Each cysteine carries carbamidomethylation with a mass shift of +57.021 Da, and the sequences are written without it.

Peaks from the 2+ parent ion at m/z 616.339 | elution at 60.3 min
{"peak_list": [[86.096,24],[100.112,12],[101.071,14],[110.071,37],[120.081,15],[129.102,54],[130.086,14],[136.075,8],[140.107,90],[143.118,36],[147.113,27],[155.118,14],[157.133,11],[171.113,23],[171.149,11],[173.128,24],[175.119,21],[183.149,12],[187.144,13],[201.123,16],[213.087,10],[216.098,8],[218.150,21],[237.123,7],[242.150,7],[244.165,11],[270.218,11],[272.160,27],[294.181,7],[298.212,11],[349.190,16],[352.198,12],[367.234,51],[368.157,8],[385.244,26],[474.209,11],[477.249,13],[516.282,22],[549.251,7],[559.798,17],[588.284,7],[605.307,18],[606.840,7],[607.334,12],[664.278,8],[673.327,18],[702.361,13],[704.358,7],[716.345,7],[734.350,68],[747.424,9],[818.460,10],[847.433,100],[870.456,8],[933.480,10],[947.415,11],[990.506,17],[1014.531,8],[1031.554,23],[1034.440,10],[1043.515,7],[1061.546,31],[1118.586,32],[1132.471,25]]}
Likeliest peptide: ISK(+56.03)LEQQMAK (prob. 0.90)
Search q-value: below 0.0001 | Order taken from the database: none
What each peak is:
ion	m/z
immonium L/I	86.096
immonium Q	101.071
y1-H2O	129.102
y1-NH3	130.086
y1	147.113
a2	173.128
b2	201.123
y2	218.150
internal-SK(+56.03)-CO	244.165
internal-K(+56.03)L-CO	270.218
internal-SK(+56.03)	272.160
internal-K(+56.03)L	298.212
y3	349.190
b3-H2O	367.234
b3	385.244
y4	477.249
y8^2	516.282
y9^2	559.798
y5-NH3	588.284
y5	605.307
precursor-H2O^2	607.334
y6-H2O	716.345
y6	734.350
y7	847.433
b8	1014.531
y8	1031.554
y9	1118.586

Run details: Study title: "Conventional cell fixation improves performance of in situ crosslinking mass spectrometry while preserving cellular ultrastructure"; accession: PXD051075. Species listed for the study: Escherichia coli and Homo sapiens. Sample details: strain: A549; material: cells; treatment: 4% formaldehyde fixation; dose: 1 mM labeling reagent; time: 30 min labeling; medium: Ham's F-12K with 10% FBS. Digestion enzyme: trypsin. Mass spectrometer Orbitrap Eclipse, fragmentation HCD.